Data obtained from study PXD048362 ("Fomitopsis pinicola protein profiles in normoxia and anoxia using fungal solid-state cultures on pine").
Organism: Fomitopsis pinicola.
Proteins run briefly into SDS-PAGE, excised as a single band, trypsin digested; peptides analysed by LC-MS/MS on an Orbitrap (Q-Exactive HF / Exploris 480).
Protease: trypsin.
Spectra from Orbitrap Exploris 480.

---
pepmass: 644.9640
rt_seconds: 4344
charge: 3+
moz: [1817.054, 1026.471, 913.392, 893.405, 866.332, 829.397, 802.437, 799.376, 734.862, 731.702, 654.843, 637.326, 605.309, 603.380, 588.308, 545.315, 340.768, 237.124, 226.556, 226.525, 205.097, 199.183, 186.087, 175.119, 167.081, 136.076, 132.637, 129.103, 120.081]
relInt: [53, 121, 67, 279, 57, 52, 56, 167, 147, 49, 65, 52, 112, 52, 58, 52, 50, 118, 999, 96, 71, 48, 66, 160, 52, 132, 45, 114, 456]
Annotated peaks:
immonium F	120.081
immonium Y	136.076
y1	175.119
b2	205.097
y4	545.315
y10^2	605.309
y11^2	654.843
y12^2	734.862
y13^2	799.376
y15^2	893.405
First choice: FGMEC[+57.0215]VIYMGAEDVRR
Est. probability: 99%
Elemental formula: C82H129N23O25S3
Error: +0.5 ppm
Intensity explained: 43%
Cleavages seen: 8 of 15
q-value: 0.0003
Residues the ladder does not order: I7-E12, D13-R15